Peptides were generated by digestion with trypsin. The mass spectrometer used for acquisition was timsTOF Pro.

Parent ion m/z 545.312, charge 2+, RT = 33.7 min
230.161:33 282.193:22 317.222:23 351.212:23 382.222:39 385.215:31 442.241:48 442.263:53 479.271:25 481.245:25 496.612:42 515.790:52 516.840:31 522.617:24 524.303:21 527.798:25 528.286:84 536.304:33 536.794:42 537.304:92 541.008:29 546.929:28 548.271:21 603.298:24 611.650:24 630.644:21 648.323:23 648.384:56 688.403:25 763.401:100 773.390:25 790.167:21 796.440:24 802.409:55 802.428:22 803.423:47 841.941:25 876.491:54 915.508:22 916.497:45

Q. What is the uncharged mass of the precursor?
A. From (m/z − 1.00728) × 2 we get 1088.609 Da.

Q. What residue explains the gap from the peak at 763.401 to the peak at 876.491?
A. Gap of 113.090 observed, consistent with residue mass 113.084 for leucine or isoleucine (L/I).

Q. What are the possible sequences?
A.
1. [+57.0215]-RIDFVGGIR, 85%

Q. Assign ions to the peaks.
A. 763.401 is y7, 648.384 is y6, 876.491 is y8, 442.241 is b3, 536.794 is precursor-NH3++, 536.304 is precursor-H2O++, 385.215 is y4-NH3, 802.428 is b7, 915.508 is b8

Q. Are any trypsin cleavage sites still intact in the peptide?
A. Cleavage was missed after R1, for a total of 1.

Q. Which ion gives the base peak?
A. The ion at m/z 763.401 is y7, corresponding to the last 7 residues (DFVGGIR), charge 1+.

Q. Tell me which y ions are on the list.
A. y6, y7 and y8.

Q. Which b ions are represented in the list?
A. b3, b7 and b8.